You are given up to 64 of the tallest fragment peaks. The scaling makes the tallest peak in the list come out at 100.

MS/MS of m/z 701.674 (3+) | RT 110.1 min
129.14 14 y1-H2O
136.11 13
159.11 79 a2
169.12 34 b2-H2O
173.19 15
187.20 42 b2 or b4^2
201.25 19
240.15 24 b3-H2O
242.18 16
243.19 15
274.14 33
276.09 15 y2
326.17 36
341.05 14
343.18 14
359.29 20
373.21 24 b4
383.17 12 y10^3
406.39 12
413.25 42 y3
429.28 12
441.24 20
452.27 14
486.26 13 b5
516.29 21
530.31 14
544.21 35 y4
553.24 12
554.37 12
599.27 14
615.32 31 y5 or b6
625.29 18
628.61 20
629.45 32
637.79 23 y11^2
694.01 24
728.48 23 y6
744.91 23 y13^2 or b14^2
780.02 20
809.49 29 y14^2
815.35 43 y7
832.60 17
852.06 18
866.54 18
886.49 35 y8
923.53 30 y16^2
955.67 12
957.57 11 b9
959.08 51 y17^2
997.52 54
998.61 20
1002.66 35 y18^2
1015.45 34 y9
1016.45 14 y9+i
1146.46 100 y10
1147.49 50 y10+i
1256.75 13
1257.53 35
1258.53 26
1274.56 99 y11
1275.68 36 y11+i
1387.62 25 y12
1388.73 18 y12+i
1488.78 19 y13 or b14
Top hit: VSADLETIQMT[Formyl]ASLAMHEK - very likely
Molecular formula: C88H147N23O32S2
Intensity explained: 62%
Bonds covered: 15 of 18
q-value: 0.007
Source protein: Vitellogenin 4 precursor (vtg4, A0A8M1NAN4)
Protein positions: 406-424
Taxon: Danio rerio
Precursor neutral mass: 2102.000 Da
Order not fixed by the main ion series: E6-T7, L14-A15, E18-K19

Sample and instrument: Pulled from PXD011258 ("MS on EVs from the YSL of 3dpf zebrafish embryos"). This one is from Danio rerio. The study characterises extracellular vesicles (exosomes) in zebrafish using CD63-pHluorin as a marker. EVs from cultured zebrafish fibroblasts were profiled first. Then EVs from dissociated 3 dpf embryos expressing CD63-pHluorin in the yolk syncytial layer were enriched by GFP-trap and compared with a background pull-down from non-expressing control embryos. The sample: material: extracellular vesicles. The protease used was trypsin. MS2 spectra: HCD, acquired on LTQ Orbitrap. Fragment masses are of low resolution, good to about 0.5 m/z.